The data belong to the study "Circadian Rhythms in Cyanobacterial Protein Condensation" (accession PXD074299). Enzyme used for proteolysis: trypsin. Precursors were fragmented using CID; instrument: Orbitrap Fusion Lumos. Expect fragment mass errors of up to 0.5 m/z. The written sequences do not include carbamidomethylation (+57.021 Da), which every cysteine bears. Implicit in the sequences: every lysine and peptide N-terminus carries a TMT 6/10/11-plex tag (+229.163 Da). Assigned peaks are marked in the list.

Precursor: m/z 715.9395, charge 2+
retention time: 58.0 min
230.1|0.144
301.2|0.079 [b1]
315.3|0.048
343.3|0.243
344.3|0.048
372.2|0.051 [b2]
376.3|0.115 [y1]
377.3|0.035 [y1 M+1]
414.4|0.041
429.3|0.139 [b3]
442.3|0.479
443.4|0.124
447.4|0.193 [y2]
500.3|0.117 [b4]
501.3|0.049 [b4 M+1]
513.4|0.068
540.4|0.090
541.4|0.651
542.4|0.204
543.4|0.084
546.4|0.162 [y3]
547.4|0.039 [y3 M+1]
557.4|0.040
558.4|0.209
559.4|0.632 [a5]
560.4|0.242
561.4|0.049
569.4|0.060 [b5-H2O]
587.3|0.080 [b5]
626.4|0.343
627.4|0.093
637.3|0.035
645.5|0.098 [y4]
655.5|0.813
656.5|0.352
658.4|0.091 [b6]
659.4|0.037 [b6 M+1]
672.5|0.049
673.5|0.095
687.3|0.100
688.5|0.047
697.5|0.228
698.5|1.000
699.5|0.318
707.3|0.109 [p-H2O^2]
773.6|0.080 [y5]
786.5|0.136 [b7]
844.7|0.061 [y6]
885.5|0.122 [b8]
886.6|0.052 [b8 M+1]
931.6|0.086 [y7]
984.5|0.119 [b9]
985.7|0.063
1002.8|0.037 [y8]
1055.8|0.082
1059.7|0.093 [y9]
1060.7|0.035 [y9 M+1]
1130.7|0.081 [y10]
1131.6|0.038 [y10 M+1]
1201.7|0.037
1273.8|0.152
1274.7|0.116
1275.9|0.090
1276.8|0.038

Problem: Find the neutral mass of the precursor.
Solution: 1429.864 Da [(m/z − 1.00728) × 2].

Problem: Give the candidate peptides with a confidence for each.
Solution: AAGASAQVVAK
How sure: 99%

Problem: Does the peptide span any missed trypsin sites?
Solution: Missed cleavages: none.

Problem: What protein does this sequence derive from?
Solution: Large ribosomal subunit protein uL2 (rplB, Q31L10), residues 157 to 167; it is shared, with other genes numbering 1.

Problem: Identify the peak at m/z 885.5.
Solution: The peak at m/z 885.5 is b8: the first 8 residues (AAGASAQV), charge 1+.

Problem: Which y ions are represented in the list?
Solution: y1, y2, y3, y4, y5, y6, y7, y8, y9 and y10.